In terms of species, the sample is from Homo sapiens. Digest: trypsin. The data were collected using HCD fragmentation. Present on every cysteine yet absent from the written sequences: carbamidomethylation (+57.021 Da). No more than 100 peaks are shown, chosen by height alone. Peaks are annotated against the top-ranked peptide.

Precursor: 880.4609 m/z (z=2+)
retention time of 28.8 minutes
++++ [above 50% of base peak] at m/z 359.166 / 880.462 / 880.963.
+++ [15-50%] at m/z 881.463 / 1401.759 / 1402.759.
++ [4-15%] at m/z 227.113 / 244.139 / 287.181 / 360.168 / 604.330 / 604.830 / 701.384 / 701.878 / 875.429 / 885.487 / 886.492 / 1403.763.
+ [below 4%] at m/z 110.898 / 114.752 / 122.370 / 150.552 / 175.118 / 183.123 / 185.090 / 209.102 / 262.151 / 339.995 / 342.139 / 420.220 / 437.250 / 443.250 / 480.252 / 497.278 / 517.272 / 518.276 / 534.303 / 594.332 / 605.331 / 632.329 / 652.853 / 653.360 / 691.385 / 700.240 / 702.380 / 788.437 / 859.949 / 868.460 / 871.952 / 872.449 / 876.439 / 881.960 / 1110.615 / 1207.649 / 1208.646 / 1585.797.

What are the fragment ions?
359.166,b3
880.462,p 2+
880.963,p 2+ M+1
1401.759,y13
1402.759,y13 M+1
881.463,p 2+ M+2
1403.763,y13 M+2
360.168,b3 M+1
701.384,y13 2+
885.487,y8
227.113,b2-NH3
244.139,b2
875.429,b8
604.330,y11 2+
886.492,y8 M+1
604.830,y11 2+ M+1
1207.649,y11
881.960,p 2+ M+3
175.118,y1
876.439,b8 M+1
1585.797,b15
342.139,b3-NH3
443.250,y8 2+
653.360,y12 2+ M+1
1208.646,y11 M+1
691.385,y6
652.853,y12 2+
872.449,p-NH3 2+ M+1
871.952,p-NH3 2+
788.437,y7
517.272,internal PPPPQ
632.329,b12 2+
594.332,y5
868.460,y8-NH3
1110.615,y10
480.252,y4-NH3
497.278,y4
605.331,y11 2+ M+2
420.220,internal PPPQ

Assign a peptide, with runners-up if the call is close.
SRDPPPPQPPPPPPQR, 0.99

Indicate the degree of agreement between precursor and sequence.
Calculation gives m/z 880.4656, hence an error of -5.3 ppm.

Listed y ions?
y1, y4, y5, y6, y7, y8, y10, y11, y12 and y13.

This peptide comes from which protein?
Multivesicular body subunit 12B (MVB12B, Q9H7P6), residues 10 to 25.